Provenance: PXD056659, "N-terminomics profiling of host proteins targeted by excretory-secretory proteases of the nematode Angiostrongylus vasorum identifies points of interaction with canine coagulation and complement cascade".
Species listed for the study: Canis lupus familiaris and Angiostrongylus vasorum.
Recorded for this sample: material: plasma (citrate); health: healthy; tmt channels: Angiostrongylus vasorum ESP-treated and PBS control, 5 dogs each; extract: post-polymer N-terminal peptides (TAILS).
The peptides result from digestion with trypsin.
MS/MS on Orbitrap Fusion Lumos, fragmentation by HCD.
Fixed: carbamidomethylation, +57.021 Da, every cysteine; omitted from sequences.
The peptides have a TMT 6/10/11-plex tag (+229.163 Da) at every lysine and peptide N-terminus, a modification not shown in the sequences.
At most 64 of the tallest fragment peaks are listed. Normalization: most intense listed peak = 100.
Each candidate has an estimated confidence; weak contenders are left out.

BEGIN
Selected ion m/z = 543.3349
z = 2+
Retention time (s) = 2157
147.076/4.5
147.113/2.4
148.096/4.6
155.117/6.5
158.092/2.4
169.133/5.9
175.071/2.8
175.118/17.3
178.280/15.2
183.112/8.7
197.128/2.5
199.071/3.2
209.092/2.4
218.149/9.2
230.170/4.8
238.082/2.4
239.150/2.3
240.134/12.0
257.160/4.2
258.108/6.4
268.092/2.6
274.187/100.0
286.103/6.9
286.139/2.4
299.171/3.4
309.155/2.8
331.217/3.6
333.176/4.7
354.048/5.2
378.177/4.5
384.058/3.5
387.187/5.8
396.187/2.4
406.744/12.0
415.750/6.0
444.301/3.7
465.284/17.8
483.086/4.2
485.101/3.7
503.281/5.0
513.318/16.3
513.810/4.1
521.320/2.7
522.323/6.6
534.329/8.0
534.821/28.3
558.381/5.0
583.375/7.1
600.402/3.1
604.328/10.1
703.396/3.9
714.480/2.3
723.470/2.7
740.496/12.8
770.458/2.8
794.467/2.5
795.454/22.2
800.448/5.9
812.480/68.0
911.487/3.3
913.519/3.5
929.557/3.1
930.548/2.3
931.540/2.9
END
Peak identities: y1-NH3 at 158.092; y1 at 175.118; tag ion at 230.170; y2-NH3 at 257.160; y2 at 274.187; b1 at 331.217; b5++ at 406.744; b2 at 444.301; prec-H2O++ at 534.329; prec-NH3++ at 534.821; b3-NH3 at 583.375; b3 at 600.402; b5-H2O at 794.467; b5-NH3 at 795.454; b5 at 812.480
Possible peptides:
#1 TIRPDVR: 95%
Chemical formula: C44[13C]4H85N14[15N]O13
Monoisotopic mass: 1084.6556 Da
Matched intensity: 52%
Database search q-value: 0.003